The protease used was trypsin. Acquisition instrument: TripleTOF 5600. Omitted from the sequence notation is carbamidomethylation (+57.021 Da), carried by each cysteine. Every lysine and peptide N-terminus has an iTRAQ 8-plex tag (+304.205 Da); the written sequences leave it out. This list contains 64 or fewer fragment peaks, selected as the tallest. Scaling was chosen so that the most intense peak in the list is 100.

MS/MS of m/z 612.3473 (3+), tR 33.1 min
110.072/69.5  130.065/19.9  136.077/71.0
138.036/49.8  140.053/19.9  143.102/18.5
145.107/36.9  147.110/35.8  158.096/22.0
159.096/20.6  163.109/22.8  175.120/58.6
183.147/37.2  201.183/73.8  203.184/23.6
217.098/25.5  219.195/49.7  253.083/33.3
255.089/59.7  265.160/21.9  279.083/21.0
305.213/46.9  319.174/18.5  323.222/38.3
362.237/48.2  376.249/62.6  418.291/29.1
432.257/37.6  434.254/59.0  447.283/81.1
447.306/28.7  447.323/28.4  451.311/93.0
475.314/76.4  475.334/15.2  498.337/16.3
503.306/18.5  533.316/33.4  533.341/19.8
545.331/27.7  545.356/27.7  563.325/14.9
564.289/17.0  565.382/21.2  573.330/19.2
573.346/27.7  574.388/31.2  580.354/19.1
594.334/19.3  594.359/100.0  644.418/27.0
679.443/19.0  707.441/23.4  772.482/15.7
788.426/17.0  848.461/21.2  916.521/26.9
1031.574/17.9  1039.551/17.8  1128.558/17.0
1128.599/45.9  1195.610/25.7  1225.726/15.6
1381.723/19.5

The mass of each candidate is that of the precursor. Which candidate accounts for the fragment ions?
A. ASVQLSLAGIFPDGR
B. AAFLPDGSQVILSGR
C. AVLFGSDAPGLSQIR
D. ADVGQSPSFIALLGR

It is B, AAFLPDGSQVILSGR. Tally of matched b and y ions: 3 for A, 12 for B, 3 for C and 2 for D.

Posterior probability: 99%
Ions assigned: 175.120 (y1+), 305.213 (cleaved tag), 319.174 (y3+), 376.249 (b1+), 432.257 (y4+), 447.283 (b2+), 545.331 (y5+), 594.359 (b3+), 644.418 (y6+), 679.443 (a4+), 707.441 (b4+), 772.482 (y7+), 916.521 (y9+), 1128.599 (y11+)